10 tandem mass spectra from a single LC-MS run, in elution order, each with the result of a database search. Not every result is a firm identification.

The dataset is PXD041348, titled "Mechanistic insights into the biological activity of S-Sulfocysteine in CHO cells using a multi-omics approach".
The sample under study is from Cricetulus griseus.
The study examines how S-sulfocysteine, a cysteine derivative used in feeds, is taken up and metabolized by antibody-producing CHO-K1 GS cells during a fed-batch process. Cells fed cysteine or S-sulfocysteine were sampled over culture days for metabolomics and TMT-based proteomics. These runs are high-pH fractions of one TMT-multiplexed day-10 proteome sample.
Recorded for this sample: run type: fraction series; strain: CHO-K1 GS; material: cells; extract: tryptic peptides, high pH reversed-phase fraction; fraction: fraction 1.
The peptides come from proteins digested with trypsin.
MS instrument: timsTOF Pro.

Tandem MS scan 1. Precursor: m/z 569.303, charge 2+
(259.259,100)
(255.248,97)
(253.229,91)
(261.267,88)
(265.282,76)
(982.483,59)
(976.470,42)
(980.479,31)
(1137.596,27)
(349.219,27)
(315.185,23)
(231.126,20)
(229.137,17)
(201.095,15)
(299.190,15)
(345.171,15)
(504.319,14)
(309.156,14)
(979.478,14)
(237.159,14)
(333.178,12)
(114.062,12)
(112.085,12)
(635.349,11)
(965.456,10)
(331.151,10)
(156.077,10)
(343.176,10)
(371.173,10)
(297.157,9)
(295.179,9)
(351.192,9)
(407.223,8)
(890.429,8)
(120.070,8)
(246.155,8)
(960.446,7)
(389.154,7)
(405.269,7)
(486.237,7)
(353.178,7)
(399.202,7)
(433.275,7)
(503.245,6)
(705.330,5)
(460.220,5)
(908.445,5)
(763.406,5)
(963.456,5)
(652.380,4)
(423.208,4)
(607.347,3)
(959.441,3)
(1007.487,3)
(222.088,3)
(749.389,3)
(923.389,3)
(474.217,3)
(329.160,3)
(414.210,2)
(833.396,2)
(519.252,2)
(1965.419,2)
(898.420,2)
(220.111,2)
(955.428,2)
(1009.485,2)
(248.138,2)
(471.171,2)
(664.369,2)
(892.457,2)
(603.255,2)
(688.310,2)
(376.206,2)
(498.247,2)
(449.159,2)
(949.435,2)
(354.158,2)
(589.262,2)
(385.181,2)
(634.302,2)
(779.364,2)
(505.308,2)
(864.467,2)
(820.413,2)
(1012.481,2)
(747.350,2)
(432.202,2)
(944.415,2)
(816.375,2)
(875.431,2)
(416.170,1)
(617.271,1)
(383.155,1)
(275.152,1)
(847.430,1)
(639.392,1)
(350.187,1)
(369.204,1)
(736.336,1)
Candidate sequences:
1. [+304.2071]-QAMQEAR: 35%
Fragment ions:
- 246.155: y2
- 634.302: y5
- 705.330: y6
- 353.178: y6(2+)
- 433.275: b1
- 504.319: b2
- 635.349: b3
- 763.406: b4
- 892.457: b5
- 486.237: y4-NH3
- 617.271: y5-NH3
- 688.310: y6-NH3
- 875.431: b5-NH3
- 607.347: a3
- 864.467: a5

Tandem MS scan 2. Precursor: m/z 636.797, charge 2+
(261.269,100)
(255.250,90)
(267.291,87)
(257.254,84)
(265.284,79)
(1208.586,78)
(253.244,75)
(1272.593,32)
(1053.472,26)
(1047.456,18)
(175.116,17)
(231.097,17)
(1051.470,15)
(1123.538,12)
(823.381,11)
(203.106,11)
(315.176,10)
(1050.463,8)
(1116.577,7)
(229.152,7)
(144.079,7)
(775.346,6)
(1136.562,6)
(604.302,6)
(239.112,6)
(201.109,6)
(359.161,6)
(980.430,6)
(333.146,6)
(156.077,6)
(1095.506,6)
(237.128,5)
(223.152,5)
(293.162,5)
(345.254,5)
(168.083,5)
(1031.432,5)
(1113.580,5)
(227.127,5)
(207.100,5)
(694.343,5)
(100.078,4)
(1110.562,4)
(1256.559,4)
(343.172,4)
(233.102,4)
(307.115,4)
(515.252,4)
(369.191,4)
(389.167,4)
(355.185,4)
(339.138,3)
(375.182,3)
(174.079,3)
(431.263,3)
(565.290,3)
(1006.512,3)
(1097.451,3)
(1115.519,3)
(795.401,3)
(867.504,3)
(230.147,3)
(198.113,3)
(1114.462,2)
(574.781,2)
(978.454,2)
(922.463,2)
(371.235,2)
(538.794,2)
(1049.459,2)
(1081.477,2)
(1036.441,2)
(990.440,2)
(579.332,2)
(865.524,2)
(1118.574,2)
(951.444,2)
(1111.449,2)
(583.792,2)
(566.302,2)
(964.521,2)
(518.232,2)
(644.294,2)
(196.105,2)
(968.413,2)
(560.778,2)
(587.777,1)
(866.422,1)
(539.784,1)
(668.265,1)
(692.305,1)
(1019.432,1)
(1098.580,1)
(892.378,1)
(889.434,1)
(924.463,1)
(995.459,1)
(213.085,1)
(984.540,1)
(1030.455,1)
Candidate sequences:
1. [+304.2071]-EMEEQM[+15.9949]R: 35%
Fragment ions:
- 175.116: y1
- 565.290: b2
- 694.343: b3
- 823.381: b4
- 951.444: b5
- 644.294: y5-CH4SO
- 1272.593: p

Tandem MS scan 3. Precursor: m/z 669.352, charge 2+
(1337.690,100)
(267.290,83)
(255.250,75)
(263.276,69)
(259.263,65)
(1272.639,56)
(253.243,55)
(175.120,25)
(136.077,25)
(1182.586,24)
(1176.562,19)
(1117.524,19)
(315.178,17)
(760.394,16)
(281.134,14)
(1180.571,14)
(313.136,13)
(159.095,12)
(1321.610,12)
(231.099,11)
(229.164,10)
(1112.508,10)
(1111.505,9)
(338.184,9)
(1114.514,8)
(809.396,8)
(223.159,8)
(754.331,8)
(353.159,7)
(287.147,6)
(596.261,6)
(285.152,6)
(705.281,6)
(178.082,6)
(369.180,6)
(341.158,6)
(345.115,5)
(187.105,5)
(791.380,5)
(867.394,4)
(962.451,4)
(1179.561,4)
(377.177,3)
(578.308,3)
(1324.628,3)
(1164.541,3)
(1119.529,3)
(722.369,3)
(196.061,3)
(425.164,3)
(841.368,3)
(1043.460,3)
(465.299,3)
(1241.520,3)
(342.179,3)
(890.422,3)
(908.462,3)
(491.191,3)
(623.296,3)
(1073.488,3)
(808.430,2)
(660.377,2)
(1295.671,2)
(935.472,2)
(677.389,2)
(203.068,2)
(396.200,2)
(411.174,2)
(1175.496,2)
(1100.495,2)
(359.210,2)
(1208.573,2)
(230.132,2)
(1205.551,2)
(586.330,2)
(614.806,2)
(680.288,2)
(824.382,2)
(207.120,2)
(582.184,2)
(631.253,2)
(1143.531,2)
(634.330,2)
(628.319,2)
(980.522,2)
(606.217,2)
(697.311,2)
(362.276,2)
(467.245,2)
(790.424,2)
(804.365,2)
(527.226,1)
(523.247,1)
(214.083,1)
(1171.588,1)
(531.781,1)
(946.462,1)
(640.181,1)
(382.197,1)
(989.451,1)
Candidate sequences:
1. [+304.2071]-ASDGSSVAPSR: 70%
Fragment ions:
- 175.120: y1
- 359.210: y3
- 760.394: y8
- 962.451: y10
- 578.308: b3
- 722.369: b5
- 809.396: b6
- 908.462: b7
- 342.179: y3-NH3
- 791.380: b6-H2O
- 1337.690: p

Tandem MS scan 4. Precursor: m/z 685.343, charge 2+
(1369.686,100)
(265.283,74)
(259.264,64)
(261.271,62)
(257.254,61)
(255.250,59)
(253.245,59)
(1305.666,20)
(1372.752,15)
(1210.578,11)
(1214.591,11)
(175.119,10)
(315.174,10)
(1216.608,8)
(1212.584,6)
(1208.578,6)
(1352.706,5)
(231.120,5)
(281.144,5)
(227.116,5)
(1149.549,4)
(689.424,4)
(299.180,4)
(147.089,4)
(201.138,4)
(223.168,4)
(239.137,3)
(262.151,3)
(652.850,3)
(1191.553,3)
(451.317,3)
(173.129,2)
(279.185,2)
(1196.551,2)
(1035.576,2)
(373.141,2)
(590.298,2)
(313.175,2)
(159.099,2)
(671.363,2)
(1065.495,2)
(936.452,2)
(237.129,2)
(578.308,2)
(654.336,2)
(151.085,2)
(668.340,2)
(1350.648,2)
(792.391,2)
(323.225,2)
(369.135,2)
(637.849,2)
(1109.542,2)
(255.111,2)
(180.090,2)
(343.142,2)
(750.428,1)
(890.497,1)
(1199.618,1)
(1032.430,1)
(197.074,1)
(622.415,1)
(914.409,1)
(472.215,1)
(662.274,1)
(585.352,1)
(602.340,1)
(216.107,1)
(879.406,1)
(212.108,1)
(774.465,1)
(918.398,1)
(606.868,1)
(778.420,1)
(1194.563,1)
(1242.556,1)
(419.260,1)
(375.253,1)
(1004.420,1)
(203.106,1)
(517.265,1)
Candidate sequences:
1. [+304.2071]-EGSLSSQDSR: 30%
Fragment ions:
- 175.119: y1
- 262.151: y2
- 792.391: y7
- 879.406: y8
- 936.452: y9
- 578.308: b3
- 778.420: b5
- 662.274: y6-NH3
- 750.428: a5
- 1369.686: p

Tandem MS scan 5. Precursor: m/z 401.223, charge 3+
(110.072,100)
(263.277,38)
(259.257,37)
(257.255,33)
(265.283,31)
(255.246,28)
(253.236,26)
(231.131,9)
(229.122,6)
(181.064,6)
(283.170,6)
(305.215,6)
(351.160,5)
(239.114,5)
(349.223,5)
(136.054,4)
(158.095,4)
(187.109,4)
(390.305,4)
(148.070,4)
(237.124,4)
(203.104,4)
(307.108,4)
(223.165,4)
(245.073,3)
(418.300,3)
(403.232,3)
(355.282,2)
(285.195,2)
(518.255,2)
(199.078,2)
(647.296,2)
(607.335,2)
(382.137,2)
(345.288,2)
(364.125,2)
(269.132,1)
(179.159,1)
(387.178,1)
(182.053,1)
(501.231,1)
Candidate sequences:
1. [+304.2071]-LHEDLDR: 45%
Fragment ions:
- 403.232: y3
- 518.255: y4
- 647.296: y5
- 418.300: b1
- 158.095: y1-NH3
- 501.231: y4-NH3
- 390.305: a1
- 364.125: internal HED-H2O
- 382.137: internal HED
- 110.072: Imm-H
- 305.215: cleaved tag

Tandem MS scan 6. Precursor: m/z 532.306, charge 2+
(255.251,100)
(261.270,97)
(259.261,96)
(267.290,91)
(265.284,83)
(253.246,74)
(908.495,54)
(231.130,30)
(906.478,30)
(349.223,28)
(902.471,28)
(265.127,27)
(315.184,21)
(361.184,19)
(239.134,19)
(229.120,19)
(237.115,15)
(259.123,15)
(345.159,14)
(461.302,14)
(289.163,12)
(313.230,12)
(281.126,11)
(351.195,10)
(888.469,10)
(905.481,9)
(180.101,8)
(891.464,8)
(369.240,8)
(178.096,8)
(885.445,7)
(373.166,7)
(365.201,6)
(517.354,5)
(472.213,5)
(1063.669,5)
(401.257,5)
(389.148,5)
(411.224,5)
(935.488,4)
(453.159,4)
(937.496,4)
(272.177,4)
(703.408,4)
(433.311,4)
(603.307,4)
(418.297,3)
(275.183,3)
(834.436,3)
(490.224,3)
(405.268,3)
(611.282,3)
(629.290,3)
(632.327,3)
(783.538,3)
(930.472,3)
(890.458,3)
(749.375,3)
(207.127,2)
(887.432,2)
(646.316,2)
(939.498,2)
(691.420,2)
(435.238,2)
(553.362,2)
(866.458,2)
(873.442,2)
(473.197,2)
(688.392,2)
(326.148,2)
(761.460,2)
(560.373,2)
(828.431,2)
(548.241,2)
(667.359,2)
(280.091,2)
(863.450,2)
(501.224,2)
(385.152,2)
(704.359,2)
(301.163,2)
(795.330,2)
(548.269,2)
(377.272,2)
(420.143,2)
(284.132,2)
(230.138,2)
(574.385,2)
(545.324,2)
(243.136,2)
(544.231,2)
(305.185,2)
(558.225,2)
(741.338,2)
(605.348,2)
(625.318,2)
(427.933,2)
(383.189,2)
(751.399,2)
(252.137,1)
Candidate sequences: no reliable match

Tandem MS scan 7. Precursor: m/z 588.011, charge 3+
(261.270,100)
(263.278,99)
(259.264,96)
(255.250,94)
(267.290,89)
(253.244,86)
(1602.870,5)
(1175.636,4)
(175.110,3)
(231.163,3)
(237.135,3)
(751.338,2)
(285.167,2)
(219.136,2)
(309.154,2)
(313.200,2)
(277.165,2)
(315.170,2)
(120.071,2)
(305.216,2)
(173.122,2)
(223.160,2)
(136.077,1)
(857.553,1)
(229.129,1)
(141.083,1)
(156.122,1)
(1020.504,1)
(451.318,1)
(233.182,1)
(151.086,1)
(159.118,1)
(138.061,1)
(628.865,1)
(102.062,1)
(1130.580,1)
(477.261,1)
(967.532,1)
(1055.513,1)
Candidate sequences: no reliable match

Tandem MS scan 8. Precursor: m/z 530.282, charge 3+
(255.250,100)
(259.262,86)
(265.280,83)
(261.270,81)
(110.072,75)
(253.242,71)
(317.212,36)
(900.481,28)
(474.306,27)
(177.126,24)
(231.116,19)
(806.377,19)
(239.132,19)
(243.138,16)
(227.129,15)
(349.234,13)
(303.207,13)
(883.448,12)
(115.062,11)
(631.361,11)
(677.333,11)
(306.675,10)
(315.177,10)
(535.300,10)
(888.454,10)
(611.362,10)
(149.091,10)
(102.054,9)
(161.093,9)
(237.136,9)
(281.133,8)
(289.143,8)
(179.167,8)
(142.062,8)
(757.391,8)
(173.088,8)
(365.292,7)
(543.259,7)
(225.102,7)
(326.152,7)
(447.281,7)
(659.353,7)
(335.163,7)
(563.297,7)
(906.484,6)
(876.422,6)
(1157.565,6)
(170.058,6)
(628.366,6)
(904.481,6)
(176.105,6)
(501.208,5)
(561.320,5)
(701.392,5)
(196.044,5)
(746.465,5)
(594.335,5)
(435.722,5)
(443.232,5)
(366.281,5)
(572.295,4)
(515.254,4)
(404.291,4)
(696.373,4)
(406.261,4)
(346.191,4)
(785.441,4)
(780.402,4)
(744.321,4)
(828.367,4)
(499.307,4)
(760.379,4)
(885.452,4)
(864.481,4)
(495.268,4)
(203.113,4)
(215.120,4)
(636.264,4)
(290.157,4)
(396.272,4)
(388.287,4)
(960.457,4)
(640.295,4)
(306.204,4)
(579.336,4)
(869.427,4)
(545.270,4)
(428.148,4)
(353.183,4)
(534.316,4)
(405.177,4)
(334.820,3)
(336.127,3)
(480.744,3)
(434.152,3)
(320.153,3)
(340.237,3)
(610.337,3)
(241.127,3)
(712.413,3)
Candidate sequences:
1. [+304.2071]-EENEATHSVLR: 30%
Fragment ions:
- 474.306: y4
- 611.362: y5
- 712.413: y6
- 563.297: b2
- 677.333: b3
- 806.377: b4
- 594.335: y5-NH3
- 960.457: b6-H2O
- 406.261: a1
- 535.300: a2
- 102.054: Imm-E
- 110.072: Imm-H

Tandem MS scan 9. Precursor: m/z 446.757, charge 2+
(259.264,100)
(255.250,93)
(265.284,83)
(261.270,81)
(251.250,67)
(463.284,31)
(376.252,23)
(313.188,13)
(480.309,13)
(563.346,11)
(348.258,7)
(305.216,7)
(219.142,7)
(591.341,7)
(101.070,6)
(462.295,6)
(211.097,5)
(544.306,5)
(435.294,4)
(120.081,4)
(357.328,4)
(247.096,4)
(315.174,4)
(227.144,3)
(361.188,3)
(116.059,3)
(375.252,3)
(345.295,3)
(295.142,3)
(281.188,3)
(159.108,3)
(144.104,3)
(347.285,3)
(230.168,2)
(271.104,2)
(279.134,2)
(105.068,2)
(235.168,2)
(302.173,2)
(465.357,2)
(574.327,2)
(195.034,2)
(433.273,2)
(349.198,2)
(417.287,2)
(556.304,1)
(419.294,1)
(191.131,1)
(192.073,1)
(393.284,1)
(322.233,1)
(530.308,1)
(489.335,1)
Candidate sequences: no peptide assigned

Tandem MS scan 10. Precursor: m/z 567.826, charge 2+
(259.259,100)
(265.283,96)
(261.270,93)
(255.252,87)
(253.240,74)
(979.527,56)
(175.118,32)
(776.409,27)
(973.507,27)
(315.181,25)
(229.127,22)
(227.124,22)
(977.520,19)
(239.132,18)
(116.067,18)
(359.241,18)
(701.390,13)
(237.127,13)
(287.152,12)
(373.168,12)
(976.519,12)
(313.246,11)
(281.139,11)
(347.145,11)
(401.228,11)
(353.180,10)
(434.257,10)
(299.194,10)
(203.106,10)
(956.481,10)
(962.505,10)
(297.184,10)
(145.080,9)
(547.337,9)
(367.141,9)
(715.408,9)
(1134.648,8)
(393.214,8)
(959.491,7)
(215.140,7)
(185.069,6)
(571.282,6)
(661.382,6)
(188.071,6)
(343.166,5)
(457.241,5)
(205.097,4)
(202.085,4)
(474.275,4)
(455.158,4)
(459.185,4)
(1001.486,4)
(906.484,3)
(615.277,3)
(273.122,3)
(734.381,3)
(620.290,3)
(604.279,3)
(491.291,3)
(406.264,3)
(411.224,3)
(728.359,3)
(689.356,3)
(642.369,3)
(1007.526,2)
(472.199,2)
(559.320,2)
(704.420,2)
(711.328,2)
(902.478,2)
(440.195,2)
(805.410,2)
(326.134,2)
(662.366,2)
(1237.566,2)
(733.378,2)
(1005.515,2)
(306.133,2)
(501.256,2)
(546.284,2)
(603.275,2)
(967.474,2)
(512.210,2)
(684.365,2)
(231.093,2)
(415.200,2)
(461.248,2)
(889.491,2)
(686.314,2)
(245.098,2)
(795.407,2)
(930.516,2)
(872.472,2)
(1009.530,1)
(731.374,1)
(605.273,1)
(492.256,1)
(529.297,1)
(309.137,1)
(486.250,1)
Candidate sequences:
1. [+304.2071]-ELNDLAR: 70%
Fragment ions:
- 175.118: y1
- 359.241: y3
- 474.275: y4
- 701.390: y6
- 434.257: b1
- 547.337: b2
- 661.382: b3
- 776.409: b4
- 889.491: b5
- 229.127: y2-NH3
- 457.241: y4-NH3
- 571.282: y5-NH3
- 684.365: y6-NH3
- 872.472: b5-NH3
- 406.264: a1
- 559.320: p-NH3(2+)
- 1134.648: p